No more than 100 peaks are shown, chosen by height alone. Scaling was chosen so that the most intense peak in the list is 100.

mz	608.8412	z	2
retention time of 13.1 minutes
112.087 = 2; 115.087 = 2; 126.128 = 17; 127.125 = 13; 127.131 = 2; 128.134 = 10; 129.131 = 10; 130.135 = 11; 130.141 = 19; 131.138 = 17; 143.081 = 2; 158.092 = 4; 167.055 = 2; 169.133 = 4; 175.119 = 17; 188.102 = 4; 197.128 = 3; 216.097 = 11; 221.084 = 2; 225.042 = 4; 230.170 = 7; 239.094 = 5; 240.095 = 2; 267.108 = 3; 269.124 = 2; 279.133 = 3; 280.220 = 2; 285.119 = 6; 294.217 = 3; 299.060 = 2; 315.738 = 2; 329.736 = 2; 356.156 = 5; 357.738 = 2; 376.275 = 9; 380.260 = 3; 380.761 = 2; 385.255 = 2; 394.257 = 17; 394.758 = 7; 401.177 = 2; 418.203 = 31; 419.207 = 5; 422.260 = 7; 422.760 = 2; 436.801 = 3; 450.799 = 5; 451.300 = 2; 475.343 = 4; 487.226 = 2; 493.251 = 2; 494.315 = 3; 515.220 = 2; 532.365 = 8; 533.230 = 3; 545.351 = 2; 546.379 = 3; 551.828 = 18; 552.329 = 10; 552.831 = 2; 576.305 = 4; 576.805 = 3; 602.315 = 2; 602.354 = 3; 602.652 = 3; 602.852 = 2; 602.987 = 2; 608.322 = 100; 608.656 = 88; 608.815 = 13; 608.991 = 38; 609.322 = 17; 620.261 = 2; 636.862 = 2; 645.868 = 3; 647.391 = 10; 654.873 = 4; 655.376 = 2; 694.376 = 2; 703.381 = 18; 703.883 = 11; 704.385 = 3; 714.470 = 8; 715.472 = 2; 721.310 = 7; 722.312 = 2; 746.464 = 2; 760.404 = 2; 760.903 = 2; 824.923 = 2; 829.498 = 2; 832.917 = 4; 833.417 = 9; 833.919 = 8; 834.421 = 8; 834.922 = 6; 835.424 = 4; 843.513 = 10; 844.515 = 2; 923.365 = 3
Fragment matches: y1 (376.275), y2 (475.343), y3 (546.379), y5 (714.470), y5^2 (357.738), y6 (829.498), b2 (143.081), b4-H2O (269.124), a2 (115.087), whole tag (230.170), tag reporter (126.128), tag reporter (127.125), tag reporter (127.131), tag reporter (128.134), tag reporter (129.131), tag reporter (130.135), tag reporter (130.141), tag reporter (131.138), y5 M+1 (715.472)
Potential peptides:
1. AAGSTDPAAVK[TMT6plex] | high
PTMs: a TMT 6/10/11-plex tag on K11
Theoretical neutral mass: 1215.6662 Da
Share of listed intensity explained: 18%
Bond coverage: 6 of 10
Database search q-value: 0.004
Protein: Branched-chain amino acid ABC transporter substrate-binding protein (DQK91_04950, A0A6P1ZNW6)
Protein positions: 318-328
Species: Oceanidesulfovibrio marinus

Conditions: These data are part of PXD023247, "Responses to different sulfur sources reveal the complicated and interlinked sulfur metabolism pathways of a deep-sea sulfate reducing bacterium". This sample is of Oceanidesulfovibrio marinus origin. Proteolytic enzyme: trypsin. The mass spectrometer used was Q Exactive Plus, with HCD as the fragmentation method.